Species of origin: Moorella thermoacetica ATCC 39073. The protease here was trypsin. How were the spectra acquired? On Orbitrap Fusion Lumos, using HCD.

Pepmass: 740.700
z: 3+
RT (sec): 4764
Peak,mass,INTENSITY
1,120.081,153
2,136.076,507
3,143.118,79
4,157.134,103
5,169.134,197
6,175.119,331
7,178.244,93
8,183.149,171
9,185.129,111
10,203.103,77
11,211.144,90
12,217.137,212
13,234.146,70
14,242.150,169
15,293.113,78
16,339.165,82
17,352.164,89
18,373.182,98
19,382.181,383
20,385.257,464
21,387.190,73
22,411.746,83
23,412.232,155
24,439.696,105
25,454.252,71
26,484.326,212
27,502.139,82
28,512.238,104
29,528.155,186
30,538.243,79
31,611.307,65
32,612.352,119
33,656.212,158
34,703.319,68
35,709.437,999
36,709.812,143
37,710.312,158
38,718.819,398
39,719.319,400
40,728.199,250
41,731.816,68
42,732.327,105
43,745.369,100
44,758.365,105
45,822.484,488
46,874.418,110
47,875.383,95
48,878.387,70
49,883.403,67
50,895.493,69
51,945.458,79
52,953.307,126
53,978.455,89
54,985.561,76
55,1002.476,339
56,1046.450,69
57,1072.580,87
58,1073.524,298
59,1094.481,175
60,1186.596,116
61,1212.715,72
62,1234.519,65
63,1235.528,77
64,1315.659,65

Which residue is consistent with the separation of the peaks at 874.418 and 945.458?
Measured gap 71.040 versus residue mass 71.037: a match to alanine (A).

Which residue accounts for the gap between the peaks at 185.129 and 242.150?
The spacing of 57.021 matches glycine (G), whose residue mass is 57.021.

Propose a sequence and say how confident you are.
LAGLEEEYELAGAEYQHAAR (probable)

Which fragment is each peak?
immonium Y	136.076
y9	1002.476
y1	175.119
y10	1073.524
b3	242.150
y11	1186.596
b2	185.129
y7	874.418
a2	157.134
y6	745.369
y8	945.458
y4	454.252

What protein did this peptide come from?
ATPase involved in DNA repair-like protein (Moth_1788, Q2RHK0), residues 730 to 749 (not unique: other genes encoding it, 2).

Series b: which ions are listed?
b2 and b3.